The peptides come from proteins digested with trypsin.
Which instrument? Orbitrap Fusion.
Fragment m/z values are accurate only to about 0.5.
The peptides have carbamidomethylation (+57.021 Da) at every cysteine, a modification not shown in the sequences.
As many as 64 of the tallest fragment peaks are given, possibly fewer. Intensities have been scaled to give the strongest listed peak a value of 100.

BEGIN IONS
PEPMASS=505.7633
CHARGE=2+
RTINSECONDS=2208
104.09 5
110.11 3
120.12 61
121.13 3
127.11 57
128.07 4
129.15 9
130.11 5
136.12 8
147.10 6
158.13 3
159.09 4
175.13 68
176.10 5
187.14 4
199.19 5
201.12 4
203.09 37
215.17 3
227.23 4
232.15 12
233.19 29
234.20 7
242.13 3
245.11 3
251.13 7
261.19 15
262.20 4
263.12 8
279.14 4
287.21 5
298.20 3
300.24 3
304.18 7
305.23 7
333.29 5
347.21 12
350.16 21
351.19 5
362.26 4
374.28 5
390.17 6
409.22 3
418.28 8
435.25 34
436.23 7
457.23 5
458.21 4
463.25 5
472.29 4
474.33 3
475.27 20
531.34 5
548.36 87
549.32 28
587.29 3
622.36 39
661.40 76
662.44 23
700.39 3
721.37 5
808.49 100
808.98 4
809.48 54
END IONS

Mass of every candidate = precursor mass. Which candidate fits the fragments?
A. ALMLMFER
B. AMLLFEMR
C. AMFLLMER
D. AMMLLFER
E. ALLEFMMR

Result: C, AMFLLMER. b and y ions that find a matching peak: 2 for A, 4 for B, 9 for C, 4 for D and 2 for E.

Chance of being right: 99%
Peak annotations:
- 104.09: M immonium
- 120.12: F immonium
- 158.13: y1-NH3
- 175.13: y1 or a2
- 203.09: b2
- 287.21: y2-NH3
- 304.18: y2
- 350.16: b3
- 351.19: b3 isotope
- 418.28: y3-NH3
- 435.25: y3
- 436.23: y3 isotope
- 463.25: b4
- 531.34: y4-NH3
- 548.36: y4
- 549.32: y4 isotope
- 661.40: y5
- 662.44: y5 isotope
- 808.49: y6